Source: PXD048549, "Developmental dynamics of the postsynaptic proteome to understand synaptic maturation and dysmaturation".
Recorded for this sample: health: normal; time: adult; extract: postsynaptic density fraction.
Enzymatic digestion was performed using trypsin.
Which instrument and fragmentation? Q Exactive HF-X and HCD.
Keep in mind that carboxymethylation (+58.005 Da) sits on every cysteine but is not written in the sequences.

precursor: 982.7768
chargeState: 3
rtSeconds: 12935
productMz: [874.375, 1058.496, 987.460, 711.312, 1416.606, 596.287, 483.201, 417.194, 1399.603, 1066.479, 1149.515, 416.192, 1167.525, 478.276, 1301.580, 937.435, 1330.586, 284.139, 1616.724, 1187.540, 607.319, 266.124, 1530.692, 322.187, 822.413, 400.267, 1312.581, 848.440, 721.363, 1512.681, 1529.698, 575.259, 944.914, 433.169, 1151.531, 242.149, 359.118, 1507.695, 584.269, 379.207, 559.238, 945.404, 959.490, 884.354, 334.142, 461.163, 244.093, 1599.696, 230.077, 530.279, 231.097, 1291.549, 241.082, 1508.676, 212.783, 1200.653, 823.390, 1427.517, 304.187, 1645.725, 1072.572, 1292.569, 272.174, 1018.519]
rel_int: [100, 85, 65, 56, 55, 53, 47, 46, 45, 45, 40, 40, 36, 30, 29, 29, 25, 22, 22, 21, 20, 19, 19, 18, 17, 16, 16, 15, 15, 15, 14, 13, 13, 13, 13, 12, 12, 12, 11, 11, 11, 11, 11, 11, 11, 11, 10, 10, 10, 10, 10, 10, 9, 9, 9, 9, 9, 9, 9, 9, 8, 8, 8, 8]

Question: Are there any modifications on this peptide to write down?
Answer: No.

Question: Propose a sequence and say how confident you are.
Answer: HQLVENTDETYSIDNEALYDICFR (99%)

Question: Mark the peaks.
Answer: DN internal at 230.08; ET internal at 231.10; QL internal at 242.15; EN internal at 244.09; b(2) at 266.12; y(2) at 322.19; DNE internal at 359.12; b(3) at 379.21; b(4) at 478.28; y(3) at 483.20; b(10)-H2O++ at 575.26; b(10)++ at 584.27; y(4) at 596.29; b(5) at 607.32; y(5) at 711.31; b(6) at 721.36; b(7) at 822.41; y(6) at 874.38; b(8) at 937.44; b(16)++ at 944.91; y(7) at 987.46; y(8) at 1058.50; b(9) at 1066.48; b(10)-H2O at 1149.52; b(10) at 1167.53; y(9) at 1187.54; y(10) at 1301.58; b(11)-H2O at 1312.58; b(11) at 1330.59; b(12)-H2O at 1399.60; y(11) at 1416.61; b(13)-H2O at 1512.68; y(12) at 1529.70; b(13) at 1530.69; y(13)-NH3 at 1599.70; y(13) at 1616.72; b(14) at 1645.73

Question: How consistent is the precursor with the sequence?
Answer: The m/z calculates to 982.7748, so the error is +2.0 ppm.